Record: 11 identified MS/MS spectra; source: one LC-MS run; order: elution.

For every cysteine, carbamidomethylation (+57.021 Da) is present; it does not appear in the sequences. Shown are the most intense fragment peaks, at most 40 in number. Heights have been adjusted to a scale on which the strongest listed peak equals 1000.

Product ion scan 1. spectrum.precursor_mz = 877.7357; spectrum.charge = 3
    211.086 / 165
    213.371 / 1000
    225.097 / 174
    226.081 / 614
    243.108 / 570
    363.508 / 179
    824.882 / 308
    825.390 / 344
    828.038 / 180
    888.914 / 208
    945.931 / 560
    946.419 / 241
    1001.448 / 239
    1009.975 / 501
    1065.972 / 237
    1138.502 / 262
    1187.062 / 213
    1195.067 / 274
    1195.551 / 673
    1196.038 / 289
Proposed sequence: NQNQQQNQGGYQQNQQNWNRR - highly likely, 90%
Molecular formula: C105H159N43O38
Annotation: b2-NH3 = 226.081, b2 = 243.108, y15^2+ = 945.931, y16^2+ = 1009.975, y13^2+ 13C = 825.390, y13^2+ = 824.882, y19^2+ = 1195.067, y16-NH3^2+ = 1001.448, y14^2+ = 888.914, b2-H2O = 225.097

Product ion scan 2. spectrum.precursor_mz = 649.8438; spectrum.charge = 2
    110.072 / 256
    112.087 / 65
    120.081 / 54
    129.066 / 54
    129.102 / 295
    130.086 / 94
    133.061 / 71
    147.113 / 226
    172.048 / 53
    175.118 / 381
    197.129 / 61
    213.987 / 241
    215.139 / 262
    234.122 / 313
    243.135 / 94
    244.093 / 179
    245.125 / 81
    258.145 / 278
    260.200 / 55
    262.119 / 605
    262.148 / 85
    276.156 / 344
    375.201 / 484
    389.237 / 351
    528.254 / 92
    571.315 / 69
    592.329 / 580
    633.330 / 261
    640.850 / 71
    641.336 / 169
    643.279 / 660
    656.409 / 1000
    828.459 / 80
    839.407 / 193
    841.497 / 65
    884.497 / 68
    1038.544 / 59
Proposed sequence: DQARGDPVVVSR - almost certain, 99%
Molecular formula: C53H91N19O19
Annotation: y6 = 656.409, b6 = 643.279, y11^2+ = 592.329, y1 = 175.118, b8 = 839.407, b2 = 244.093, p-NH3^2+ = 641.336, b5 = 528.254, y2 = 262.148, y2-NH3 = 245.125, y8 = 828.459, immonium R-NH3 = 112.087, internal PV = 197.129

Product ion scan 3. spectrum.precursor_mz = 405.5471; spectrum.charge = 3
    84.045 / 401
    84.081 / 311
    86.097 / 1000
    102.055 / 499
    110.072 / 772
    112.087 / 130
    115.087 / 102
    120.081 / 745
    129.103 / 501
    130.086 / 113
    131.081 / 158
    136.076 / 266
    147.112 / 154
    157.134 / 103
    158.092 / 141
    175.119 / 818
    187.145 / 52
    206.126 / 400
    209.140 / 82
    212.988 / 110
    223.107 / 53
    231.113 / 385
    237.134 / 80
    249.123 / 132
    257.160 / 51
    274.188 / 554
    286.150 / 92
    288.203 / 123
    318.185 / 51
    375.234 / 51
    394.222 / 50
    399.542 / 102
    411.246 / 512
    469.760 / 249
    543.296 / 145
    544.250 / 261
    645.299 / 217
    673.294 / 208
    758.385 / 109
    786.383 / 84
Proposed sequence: EFERELHVR - almost certain, 99%
Molecular formula: C53H83N17O16
Annotation: immonium L/I = 86.097, y1 = 175.119, immonium H = 110.072, immonium F = 120.081, y2 = 274.188, y3 = 411.246, a1 = 102.055, immonium E-H2O = 84.045, y3^2+ = 206.126, b4-H2O = 544.250, y7^2+ = 469.760, b5-H2O = 673.294, y8^2+ = 543.296, y1-NH3 = 158.092, a2 = 249.123, immonium R-NH3 = 112.087, p-H2O^3+ = 399.542, internal ER = 286.150, b6-H2O = 786.383, internal HV-CO = 209.140, internal HV = 237.134, y2-NH3 = 257.160, y5-H2O^2+ = 318.185, y3-NH3 = 394.222

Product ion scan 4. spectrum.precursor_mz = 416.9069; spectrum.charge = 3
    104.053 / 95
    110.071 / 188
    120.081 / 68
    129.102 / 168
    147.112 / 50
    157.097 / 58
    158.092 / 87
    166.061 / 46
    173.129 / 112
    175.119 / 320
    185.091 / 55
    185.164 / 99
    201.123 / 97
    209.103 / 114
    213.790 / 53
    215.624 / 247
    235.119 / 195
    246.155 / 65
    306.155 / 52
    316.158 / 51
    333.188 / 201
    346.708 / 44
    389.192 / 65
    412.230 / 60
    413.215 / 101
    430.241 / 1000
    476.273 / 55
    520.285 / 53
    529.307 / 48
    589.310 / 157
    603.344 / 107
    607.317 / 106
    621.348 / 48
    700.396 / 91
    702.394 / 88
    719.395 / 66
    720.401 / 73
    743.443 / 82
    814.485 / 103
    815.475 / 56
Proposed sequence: ISPHATLVPSAR - almost certain, 99%
Molecular formula: C55H93N17O16
Annotation: y4 = 430.241, y1 = 175.119, y4^2+ = 215.624, y3 = 333.188, internal PH = 235.119, immonium H = 110.071, b6-H2O = 589.310, internal HA = 209.103, a2 = 173.129, b6 = 607.317, y8 = 814.485, y4-NH3 = 413.215, b2 = 201.123, b7-H2O = 702.394, y1-NH3 = 158.092, y7 = 743.443, b7 = 720.401, y2 = 246.155, y4-H2O = 412.230, internal SP-CO = 157.097, internal SP = 185.091, y9^2+ = 476.273, internal PHATL = 520.285, internal PHA = 306.155, y3-NH3 = 316.158, y5 = 529.307

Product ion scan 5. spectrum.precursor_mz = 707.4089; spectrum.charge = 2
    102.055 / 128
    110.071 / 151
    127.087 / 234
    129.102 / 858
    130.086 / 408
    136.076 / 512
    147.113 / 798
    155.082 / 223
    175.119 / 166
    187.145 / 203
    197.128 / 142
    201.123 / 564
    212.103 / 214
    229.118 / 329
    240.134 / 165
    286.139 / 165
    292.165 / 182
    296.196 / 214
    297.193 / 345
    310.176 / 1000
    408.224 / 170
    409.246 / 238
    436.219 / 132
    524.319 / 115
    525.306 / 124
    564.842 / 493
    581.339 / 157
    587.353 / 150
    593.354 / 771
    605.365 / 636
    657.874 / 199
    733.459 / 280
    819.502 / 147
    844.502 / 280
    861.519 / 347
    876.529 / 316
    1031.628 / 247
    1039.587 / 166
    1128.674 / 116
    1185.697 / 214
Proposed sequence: VEGPGIQKPVVYK - almost certain, 99%
Molecular formula: C66H108N16O18
Annotation: y2 = 310.176, y1-H2O = 129.102, y1 = 147.113, y11^2+ = 593.354, y5 = 605.365, a2 = 201.123, immonium Y = 136.076, y10^2+ = 564.842, y1-NH3 = 130.086, y7 = 861.519, b2 = 229.118, y6 = 733.459, y9 = 1031.628, y3 = 409.246, internal GP-CO = 127.087, internal GP = 155.082, internal GPG = 212.103, internal PVV = 296.196, y11 = 1185.697, y12^2+ = 657.874, y2-H2O = 292.165, b3 = 286.139, internal PV = 197.128, immonium E = 102.055, y10 = 1128.674, internal PGIQK = 524.319

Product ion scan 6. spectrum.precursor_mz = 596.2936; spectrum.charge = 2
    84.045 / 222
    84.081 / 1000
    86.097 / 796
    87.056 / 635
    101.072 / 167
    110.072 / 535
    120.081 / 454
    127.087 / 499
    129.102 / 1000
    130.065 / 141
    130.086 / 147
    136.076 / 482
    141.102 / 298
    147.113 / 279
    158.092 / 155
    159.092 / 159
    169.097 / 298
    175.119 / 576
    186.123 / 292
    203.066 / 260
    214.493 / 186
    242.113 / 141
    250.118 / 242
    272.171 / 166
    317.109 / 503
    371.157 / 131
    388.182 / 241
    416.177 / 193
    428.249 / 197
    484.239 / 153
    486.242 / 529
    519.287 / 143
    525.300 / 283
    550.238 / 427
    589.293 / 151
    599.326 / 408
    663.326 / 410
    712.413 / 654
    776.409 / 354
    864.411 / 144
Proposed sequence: SDNVLLGM[Oxidation]NGR - almost certain, 99%
Molecular formula: C47H82N16O18S
Annotation: immonium L/I = 86.097, y7-CH4SO = 712.413, immonium N = 87.056, y1 = 175.119, y5-CH4SO = 486.242, b3 = 317.109, y5 = 550.238, y6 = 663.326, y6-CH4SO = 599.326, y7 = 776.409, b2 = 203.066, a4 = 388.182, b4 = 416.177, y1-NH3 = 158.092

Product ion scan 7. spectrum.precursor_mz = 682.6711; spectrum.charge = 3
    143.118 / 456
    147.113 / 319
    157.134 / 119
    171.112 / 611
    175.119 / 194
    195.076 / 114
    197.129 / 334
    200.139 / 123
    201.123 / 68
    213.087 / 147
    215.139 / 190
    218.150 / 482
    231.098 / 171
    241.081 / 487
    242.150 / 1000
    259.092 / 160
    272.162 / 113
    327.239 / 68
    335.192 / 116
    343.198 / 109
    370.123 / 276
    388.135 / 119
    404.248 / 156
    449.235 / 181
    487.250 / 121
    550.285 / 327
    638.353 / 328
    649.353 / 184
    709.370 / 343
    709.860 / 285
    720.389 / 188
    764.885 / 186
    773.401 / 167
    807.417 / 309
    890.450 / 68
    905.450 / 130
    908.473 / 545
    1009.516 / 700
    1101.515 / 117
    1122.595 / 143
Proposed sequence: EEEIQGSLQRVDEESVAK - highly likely, 90%
Molecular formula: C84H140N24O35
Annotation: b2-H2O = 241.081, y2 = 218.150, y13^2+ = 709.370, y1 = 147.113, b3-H2O = 370.123, y14-NH3^2+ = 764.885, a2 = 231.098, y14^2+ = 773.401, b2 = 259.092, y4 = 404.248, y2-H2O = 200.139, b3 = 388.135, y2-NH3 = 201.123
Likely interfering peptide: GLALTTSAVTNTSK, 2+, precursor 682.38. Ions: b2 = 171.112, b3 = 242.150, y3 = 335.192, y4 = 449.235, y5 = 550.285, y6 = 649.353, y7 = 720.389, y8 = 807.417, y9 = 908.473, y10 = 1009.516, y11 = 1122.595

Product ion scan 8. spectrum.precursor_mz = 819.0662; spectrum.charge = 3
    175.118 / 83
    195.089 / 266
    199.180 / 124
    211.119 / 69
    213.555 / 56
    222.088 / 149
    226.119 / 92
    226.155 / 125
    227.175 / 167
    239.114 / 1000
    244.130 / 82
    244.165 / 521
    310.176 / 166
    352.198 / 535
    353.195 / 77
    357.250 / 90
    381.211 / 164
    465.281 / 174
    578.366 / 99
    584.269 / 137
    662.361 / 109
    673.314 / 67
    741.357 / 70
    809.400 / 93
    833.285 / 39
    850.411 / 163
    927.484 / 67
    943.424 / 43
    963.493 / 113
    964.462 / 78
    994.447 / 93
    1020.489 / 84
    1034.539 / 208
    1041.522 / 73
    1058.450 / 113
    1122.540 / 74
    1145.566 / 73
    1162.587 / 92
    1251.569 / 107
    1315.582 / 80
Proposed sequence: THILLFSDNVEKDSDNM[Oxidation]VAYK - almost certain, 99%
Molecular formula: C107H167N27O37S
Annotation: b2 = 239.114, b3 = 352.198, b4 = 465.281, internal IL = 227.175, y2 = 310.176, y3 = 381.211, internal IL-CO = 199.180, y9 = 1058.450, b5 = 578.366, y9-CH4SO = 994.447, internal KD = 244.130, y11 = 1315.582, y10-CH4SO = 1122.540, b9 = 1041.522, y6 = 741.357, a2 = 211.119, b8 = 927.484, y8 = 943.424
Likely interfering peptide: ETDKQALGCFELPK, 2+, precursor 818.41. Ions: y2 = 244.165, y3 = 357.250, b6 = 673.314, y7 = 850.411, y8 = 963.493, y9 = 1034.539, y10 = 1162.587

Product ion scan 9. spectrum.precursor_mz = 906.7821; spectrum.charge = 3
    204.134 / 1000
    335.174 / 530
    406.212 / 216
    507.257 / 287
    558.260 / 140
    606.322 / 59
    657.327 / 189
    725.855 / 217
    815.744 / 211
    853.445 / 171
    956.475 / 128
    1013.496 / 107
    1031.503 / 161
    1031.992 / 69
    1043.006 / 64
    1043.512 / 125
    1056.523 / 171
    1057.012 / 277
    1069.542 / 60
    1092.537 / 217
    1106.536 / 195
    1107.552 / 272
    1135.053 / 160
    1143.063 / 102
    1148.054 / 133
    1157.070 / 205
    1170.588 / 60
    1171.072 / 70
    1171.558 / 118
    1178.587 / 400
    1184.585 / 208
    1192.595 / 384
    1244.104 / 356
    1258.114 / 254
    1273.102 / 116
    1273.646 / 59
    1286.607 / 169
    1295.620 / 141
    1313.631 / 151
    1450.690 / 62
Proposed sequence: TGDAGRVPVCASCGGPIRGPFVTAMGK - highly likely, 90%
Molecular formula: C114H188N36O35S3
Annotation: y2 = 204.134, y3 = 335.174, y23-H2O^2+ = 1178.587, b24^2+ = 1192.595, y5 = 507.257, b21^2+ = 1057.012, b25^2+ = 1258.114, y4 = 406.212, y24^3+ = 815.744, b23^2+ = 1157.070, b22^2+ = 1106.536, b7 = 657.327, b9 = 853.445, b26^2+ = 1286.607, y20^2+ = 1031.503, b6 = 558.260, b23-H2O^2+ = 1148.054, b12 = 1171.558, b10 = 1013.496, y6 = 606.322

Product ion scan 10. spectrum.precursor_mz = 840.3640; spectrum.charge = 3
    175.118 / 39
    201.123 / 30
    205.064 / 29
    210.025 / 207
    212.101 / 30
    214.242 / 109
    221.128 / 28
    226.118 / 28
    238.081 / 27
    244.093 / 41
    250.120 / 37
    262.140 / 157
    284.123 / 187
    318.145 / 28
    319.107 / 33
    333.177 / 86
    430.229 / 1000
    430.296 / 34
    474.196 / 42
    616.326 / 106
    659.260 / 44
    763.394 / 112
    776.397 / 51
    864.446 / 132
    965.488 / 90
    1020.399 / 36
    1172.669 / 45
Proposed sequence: GM[Oxidation]GGPGGFDGGNYQDQTTFSVPADK - highly likely, 90%
Molecular formula: C107H155N29O40S
Annotation: y4 = 430.229, internal PAD = 284.123, y2 = 262.140, y8 = 864.446, y7 = 763.394, y6 = 616.326, y9 = 965.488, y3 = 333.177, b8-H2O = 659.260, internal PGGFD = 474.196, internal QD = 244.093, b4 = 319.107, internal GGP = 212.101, b2 = 205.064

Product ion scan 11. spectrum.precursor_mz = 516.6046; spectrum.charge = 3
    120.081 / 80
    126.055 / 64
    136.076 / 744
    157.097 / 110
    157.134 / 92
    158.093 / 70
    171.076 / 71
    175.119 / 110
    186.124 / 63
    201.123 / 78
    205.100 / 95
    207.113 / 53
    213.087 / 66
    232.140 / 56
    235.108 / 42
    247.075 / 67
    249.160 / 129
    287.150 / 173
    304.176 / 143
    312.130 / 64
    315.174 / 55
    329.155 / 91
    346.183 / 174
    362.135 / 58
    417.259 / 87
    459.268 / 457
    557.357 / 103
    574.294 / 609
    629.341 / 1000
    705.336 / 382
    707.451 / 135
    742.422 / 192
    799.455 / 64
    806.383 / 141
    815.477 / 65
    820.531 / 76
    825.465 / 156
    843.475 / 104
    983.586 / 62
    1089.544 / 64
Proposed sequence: FRIPDITMDINGR - almost certain, 99%
Molecular formula: C67H110N20O20S
Annotation: b5 = 629.341, y5 = 574.294, y4 = 459.268, y6 = 705.336, b6 = 742.422, y3 = 346.183, b2-NH3 = 287.150, b7-H2O = 825.465, b2 = 304.176, y7 = 806.383, y1 = 175.119, b7 = 843.475, y3-NH3 = 329.155, b3 = 417.259, immonium F = 120.081, y1-NH3 = 158.093, internal MD = 247.075, internal PD = 213.087, a7 = 815.477, b9 = 1089.544, y2 = 232.140, b5^2+ = 315.174

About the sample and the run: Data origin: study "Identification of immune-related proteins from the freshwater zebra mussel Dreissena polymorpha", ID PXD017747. The sample under study is from Dreissena polymorpha. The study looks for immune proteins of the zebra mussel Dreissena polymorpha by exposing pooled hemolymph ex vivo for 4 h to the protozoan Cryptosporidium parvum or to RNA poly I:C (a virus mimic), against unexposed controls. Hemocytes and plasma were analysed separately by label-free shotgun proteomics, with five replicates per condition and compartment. The proteins were cleaved with trypsin. Acquisition instrument: Q Exactive HF.